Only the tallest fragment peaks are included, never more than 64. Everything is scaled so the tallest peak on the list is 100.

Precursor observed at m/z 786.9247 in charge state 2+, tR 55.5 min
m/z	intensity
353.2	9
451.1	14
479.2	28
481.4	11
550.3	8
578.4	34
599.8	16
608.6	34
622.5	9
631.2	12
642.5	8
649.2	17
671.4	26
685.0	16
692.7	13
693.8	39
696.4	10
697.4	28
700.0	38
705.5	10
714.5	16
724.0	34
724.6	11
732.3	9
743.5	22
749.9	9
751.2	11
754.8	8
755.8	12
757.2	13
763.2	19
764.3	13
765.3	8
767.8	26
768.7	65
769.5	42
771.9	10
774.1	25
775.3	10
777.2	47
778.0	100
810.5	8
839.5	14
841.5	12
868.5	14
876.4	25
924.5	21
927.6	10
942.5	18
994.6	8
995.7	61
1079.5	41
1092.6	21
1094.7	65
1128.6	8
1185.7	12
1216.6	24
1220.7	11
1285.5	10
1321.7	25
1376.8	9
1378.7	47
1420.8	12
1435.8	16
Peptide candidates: {"HGGGGIVANLSEQSLK[Label:13C(6)]": "firm"}
Calculated mass: 1571.8363 Da
Mass error: -0.9 ppm
Backbone bonds with an ion: 11 of 15
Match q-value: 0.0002
From protein: Protein phosphatase 1 regulatory subunit 7 (Ppp1r7, Q3UM45)
Species: Mus musculus
Observed mass: 1571.835 Da
Explained peaks:
353.2	9	y3
451.1	14	a6
479.2	28	b6
481.4	11	y4
550.3	8	a7
578.4	34	b7
599.8	16	?
608.6	34	?
622.5	9	?
631.2	12	b8-H2O
642.5	8	?
649.2	17	b8
671.4	26	?
685.0	16	?
692.7	13	?
693.8	39	?
696.4	10	?
697.4	28	y6
700.0	38	?
705.5	10	?
714.5	16	?
724.0	34	?
724.6	11	?
732.3	9	?
743.5	22	?
749.9	9	?
751.2	11	?
754.8	8	?
755.8	12	?
757.2	13	?
763.2	19	b9
764.3	13	?
765.3	8	?
767.8	26	?
768.7	65	?
769.5	42	?
771.9	10	?
774.1	25	?
775.3	10	?
777.2	47	?
778.0	100	p-H2O^2
810.5	8	y7
839.5	14	?
841.5	12	?
868.5	14	?
876.4	25	b10
924.5	21	y8
927.6	10	?
942.5	18	?
994.6	8	?
995.7	61	y9
1079.5	41	?
1092.6	21	b12
1094.7	65	y10
1128.6	8	?
1185.7	12	?
1216.6	24	?
1220.7	11	b13
1285.5	10	?
1321.7	25	y13
1376.8	9	?
1378.7	47	y14
1420.8	12	b15
1435.8	16	y15

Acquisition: Sampled organism(s): Mus musculus. Experimental condition: strain: TtT/GF; material: cultured cells; silac mix: vehicle (light) and TGFβ (heavy); fraction: fraction 12. Protease used: trypsin. Measured on LTQ Orbitrap. Fragment m/z values are accurate only to about 0.5.